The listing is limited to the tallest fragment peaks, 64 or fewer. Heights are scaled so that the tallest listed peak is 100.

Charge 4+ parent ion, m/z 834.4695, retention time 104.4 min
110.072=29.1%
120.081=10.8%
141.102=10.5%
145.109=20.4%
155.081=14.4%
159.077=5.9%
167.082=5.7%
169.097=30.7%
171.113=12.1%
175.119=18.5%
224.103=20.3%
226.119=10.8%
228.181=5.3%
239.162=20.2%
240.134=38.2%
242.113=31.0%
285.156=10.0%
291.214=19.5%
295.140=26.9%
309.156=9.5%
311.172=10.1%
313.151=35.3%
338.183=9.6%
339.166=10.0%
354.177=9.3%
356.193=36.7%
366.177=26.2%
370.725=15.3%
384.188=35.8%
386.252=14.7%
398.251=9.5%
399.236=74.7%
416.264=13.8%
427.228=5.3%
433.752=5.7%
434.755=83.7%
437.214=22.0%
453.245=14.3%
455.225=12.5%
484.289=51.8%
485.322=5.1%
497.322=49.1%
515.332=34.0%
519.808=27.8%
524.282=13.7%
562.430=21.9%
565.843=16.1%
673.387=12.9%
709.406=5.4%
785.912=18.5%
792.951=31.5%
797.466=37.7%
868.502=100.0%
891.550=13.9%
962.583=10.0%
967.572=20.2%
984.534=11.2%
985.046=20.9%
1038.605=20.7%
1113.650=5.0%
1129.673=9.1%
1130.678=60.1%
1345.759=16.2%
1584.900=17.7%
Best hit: (+144.10)-LASVPAGGAVAVSAAPGSAAPAAGSAPAAAEEK(+144.10)K(+144.10) 0.90
Modifications: an iTRAQ 4-plex tag on the N-terminus, an iTRAQ 4-plex tag on K33 and an iTRAQ 4-plex tag on K34
Formula: C137[13C]9H244N39[15N]3O46
Intensity explained: 40%
Bonds covered: 8 of 33
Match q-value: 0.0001
Order not shown by the fragments: L1-S3, P5-G8, V12-A22, A23-K33
Fragment ions: y(1) (291.214), y(12)++ (709.406), b(3) (416.264), b(4) (515.332), b(8) (797.466), b(9) (868.502), b(10) (967.572), b(11) (1038.605), y(8)-H2O (1113.650), b(3)-H2O (398.251), b(4)-H2O (497.322), int(PGS-H2O) (224.103), int(PAG) (226.119), int(AAP) (240.134), int(PGS) (242.113), int(GGAV) (285.156), int(AAPA) (311.172), int(APGS) (313.151), int(PAGGA) (354.177), int(PGSAA) (384.188), int(PAGGAV) (453.245), int(PAAGSA) (455.225), tag ion (145.109)

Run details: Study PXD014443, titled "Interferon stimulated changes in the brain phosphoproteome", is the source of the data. This sample is of Mus musculus origin. Sample details: material: primary astrocytes; extract: singly phosphorylated peptides; fraction: 2. Peptides were generated by digestion with trypsin. Data acquired on Q Exactive.